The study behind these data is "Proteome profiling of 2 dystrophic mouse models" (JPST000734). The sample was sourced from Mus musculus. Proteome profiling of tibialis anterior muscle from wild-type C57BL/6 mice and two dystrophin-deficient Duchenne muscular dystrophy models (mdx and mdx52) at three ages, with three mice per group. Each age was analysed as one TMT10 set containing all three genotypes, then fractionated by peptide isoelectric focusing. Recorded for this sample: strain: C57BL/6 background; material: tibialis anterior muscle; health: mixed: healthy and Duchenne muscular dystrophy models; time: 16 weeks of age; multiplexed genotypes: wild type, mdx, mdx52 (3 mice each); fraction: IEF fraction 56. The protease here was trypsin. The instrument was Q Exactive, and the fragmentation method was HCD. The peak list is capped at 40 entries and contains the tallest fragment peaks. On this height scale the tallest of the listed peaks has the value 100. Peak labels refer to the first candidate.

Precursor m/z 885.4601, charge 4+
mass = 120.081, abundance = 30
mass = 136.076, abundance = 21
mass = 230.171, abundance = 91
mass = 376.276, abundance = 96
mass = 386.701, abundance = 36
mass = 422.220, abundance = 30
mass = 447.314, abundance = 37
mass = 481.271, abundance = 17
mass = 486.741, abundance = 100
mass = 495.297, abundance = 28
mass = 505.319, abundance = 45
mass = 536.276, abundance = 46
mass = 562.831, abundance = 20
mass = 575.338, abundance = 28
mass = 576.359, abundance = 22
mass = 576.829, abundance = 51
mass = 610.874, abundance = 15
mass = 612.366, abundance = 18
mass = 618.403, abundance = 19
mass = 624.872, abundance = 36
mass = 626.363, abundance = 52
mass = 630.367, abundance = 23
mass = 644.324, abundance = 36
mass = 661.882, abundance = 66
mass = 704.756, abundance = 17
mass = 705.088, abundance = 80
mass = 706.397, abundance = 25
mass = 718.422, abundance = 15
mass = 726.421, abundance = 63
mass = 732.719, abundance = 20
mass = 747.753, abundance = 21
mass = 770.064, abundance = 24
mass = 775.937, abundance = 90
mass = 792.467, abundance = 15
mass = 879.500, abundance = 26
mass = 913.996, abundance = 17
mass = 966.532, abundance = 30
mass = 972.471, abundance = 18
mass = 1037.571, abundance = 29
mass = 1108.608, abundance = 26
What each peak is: 120.081 = imm. F; 136.076 = imm. Y; 230.171 = whole tag; 376.276 = y1; 495.297 = b4^2+; 505.319 = y2; 576.829 = b5^2+; 618.403 = y3; 626.363 = b6^2+; 661.882 = b7^2+; 718.422 = b8^2+; 775.937 = b9^2+; 792.467 = y5; 879.500 = y6; 966.532 = y7; 1037.571 = y8; 1108.608 = y9
What it could be:
  [TMT6plex]-EK[TMT6plex]LC[Carbamidomethyl]YVALDFE[Methyl]QE[Methyl]M[Oxidation]ATAASSSSLEK[TMT6plex] 65%
  anything else 35%